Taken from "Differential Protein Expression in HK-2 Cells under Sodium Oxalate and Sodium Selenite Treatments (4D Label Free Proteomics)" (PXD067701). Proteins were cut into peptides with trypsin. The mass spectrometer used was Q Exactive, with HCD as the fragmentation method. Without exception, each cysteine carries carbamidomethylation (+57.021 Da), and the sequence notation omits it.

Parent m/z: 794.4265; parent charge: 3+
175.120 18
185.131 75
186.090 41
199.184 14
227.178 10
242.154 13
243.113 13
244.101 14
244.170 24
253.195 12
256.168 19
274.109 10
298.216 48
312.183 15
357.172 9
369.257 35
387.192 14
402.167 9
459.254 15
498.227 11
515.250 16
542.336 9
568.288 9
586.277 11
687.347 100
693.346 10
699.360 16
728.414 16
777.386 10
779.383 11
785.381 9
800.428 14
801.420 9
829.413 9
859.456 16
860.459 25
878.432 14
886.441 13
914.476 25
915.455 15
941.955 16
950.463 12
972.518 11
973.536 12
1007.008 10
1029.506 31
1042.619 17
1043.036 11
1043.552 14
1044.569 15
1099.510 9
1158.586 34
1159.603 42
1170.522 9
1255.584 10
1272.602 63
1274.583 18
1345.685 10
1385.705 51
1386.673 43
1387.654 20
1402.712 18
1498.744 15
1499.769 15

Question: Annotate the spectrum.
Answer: {"y1 +R": 175.12, "y2 +H": 312.18, "y3 +F": 459.25, "y5 +PM": 687.35, "y6 +L": 800.43, "y7 +N": 914.48, "y8 +D": 1029.51, "y8^2": 515.25, "y10 +NE": 1272.60, "y11 +I": 1385.71, "y11^2": 693.35, "y12 +I": 1498.74, "y13^2 +A": 785.38, "y15^2 +DS": 886.44, "y16^2 +Q": 950.46, "y17^2 +L": 1007.01, "b2 +LA": 185.13, "b3 +I": 298.22, "b4 +A": 369.26, "y10-NH3": 1255.58, "y16-NH3^2": 941.96, "internal II-CO": 199.18, "internal II": 227.18, "internal LQ": 242.15, "internal AIA": 256.17, "internal DSA": 274.11, "internal DSAI": 387.19, "internal QDSA": 402.17}

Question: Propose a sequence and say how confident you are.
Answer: LAIALQDSAIINEDNLPMFHR, very high

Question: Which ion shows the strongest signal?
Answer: The identity of the m/z 687.347 peak is y5: the last 5 residues (PMFHR), charge 1+.

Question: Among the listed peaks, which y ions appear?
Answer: y1, y2, y3, y5, y6, y7, y8, y10, y11, y12, y13, y15, y16 and y17.

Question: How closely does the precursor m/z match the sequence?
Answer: We calculate m/z 794.4142, so the error is +15.4 ppm.